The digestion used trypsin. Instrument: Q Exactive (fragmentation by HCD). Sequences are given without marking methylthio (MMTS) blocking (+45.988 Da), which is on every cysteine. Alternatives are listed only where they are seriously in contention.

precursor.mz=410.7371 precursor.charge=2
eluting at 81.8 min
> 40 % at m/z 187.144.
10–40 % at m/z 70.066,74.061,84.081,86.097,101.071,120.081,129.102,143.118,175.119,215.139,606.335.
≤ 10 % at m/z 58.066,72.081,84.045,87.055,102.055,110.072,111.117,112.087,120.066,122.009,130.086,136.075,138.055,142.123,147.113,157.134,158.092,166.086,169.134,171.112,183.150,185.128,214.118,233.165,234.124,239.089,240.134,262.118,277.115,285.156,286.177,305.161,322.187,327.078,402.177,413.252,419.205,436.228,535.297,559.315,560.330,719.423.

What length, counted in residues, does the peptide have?
Residues: 7.

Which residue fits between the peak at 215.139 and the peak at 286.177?
The residue matching the gap of 71.038 is alanine (A), residue mass 71.037.

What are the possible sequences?
  TLAVNFR: very strong, 99%

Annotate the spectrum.
72.081 V immonium, 74.061 a1, 86.097 L/I immonium, 87.055 N immonium, 112.087 R-NH3 immonium, 120.081 F immonium, 143.118 internal-AV-CO, 157.134 internal-LA-CO, 158.092 y1-NH3, 171.112 internal-AV, 175.119 y1, 185.128 internal-LA, 187.144 a2, 214.118 internal-VN, 215.139 b2, 234.124 internal-NF-CO, 262.118 internal-NF, 285.156 internal-AVN, 286.177 b3, 305.161 y2-NH3, 322.187 y2, 419.205 y3-NH3, 436.228 y3, 535.297 y4, 606.335 y5, 719.423 y6

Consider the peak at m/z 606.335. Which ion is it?
The identity of the m/z 606.335 peak is y5: the last 5 residues (AVNFR), charge 1+.

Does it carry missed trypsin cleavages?
Missed sites: 0.